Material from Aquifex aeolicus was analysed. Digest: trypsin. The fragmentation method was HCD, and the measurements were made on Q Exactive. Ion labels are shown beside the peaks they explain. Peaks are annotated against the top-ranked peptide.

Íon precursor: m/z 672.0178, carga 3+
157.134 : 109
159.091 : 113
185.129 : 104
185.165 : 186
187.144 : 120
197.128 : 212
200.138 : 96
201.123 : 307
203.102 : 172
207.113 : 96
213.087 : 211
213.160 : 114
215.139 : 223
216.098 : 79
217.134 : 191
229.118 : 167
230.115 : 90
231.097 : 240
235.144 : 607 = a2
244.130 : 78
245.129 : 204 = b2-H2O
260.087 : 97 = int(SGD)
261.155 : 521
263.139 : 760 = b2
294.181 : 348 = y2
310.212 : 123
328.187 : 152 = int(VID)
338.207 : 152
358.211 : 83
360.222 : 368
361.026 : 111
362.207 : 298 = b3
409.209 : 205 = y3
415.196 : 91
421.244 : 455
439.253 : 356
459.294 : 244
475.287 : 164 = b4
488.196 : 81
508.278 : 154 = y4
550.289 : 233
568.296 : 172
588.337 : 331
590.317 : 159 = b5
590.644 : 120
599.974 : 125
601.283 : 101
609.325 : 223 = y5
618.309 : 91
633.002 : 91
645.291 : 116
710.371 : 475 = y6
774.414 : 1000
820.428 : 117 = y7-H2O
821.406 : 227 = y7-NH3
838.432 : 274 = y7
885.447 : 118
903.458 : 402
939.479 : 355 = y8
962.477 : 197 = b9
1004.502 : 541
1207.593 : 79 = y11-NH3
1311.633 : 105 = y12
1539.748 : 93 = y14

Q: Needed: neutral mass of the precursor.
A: The expression (m/z − 1.00728) × 3 evaluates to 2013.032 Da.

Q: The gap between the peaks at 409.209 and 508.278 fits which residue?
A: The observed gap, 99.069, agrees with the residue mass of valine (V), 99.068.

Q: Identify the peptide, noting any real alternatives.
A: VYVIDLSGDLTQTTVDFK
Conf.: 99%

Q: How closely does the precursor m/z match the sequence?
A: The error is +0.5 ppm, given a calculated m/z of 672.0175.

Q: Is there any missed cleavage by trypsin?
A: No.

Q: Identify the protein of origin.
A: ATPase dynein-related AAA domain-containing protein (aq_2011, O67811), residues 152 to 169.

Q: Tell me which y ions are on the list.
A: y2, y3, y4, y5, y6, y7, y8, y12 and y14.